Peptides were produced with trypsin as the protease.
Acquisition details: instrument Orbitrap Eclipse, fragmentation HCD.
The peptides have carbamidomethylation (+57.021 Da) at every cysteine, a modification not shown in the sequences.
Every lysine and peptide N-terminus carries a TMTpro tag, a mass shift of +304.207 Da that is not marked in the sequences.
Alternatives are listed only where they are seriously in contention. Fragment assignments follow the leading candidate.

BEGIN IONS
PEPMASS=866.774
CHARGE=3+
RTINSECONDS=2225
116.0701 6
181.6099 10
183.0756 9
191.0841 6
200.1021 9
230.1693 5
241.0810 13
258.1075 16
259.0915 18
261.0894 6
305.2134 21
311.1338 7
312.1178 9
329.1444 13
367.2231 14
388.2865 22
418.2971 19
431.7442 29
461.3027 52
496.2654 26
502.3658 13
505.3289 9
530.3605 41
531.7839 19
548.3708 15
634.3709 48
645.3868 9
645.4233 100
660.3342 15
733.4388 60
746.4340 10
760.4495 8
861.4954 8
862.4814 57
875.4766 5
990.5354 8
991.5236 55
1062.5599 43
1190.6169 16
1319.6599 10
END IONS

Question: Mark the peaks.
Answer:
y1 +P	116.0701
y2 +K	548.3708
y3 +P	645.4233
y4 +D	760.4495
y5 +T	861.4954
y6 +E	990.5354
b1 +L	418.2971
b2 +S	505.3289
b3 +E	634.3709
b4 +V	733.4388
b5 +E	862.4814
b6 +E	991.5236
b7 +A	1062.5599
b8 +Q	1190.6169
b9 +E	1319.6599
y2-H2O	530.3605
internal AQ	200.1021
internal EE-H2O	241.0810
internal QE	258.1075
internal EE	259.0915
internal ME	261.0894
internal EAQ-H2O	311.1338
internal EAQ	329.1444
internal DPK	645.3868
internal TDPK	746.4340
tag ion	305.2134

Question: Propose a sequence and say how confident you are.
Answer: LSEVEEAQEASMETDPKP [99%]